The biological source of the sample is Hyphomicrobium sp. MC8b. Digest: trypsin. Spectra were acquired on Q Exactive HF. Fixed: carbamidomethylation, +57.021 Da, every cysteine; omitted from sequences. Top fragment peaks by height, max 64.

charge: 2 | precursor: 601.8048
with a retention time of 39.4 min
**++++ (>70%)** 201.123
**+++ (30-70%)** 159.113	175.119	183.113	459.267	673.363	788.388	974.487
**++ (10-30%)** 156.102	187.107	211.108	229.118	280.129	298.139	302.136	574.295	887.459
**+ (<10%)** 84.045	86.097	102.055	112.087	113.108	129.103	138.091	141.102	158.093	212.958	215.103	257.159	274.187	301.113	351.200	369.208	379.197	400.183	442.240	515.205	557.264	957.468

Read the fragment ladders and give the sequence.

Given a precursor m/z of 601.8048 and a charge of 2+, the neutral mass equals 1201.595 Da.

From the C-terminus, the y series, with water plus one proton (19.018) as its origin:
y1 175.119: +156.101 = R
y2 274.187: +99.068 = V
y4 459.267: +185.080 = maybe A + N, or G + Q; order not shown
y5 574.295: +115.028 = D
y6 673.363: +99.068 = V
y7 788.388: +115.025 = D
y8 887.459: +99.071 = V
y9 974.487: +87.028 = S
Between the last y ion and the whole peptide (MH+): 228.12 = maybe D + L/I, or E + V; order not shown

From these steps alone: (228.12 Da)SVDVD(185.080 Da)VR.

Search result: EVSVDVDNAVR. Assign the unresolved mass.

EV weighs 228.111, for the gap of 228.12.
NA weighs 185.080, for the gap of 185.080.
Whole peptide: calculated 1201.594 Da, measured 1201.595.

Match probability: 0.99
Annotation: 175.119 y1, 274.187 y2, 459.267 y4, 574.295 y5, 673.363 y6, 788.388 y7, 887.459 y8, 974.487 y9, 229.118 b2, 158.093 y1-NH3, 257.159 y2-NH3, 442.240 y4-NH3, 557.264 y5-NH3, 957.468 y9-NH3, 211.108 b2-H2O, 298.139 b3-H2O, 102.055 a1, 201.123 a2, 159.113 internal-VS-CO, 187.107 internal-VS, 215.103 internal-VD, 301.113 internal-DNA, 302.136 internal-SVD, 400.183 internal-VDNA, 84.045 immonium E-H2O, 112.087 immonium R-NH3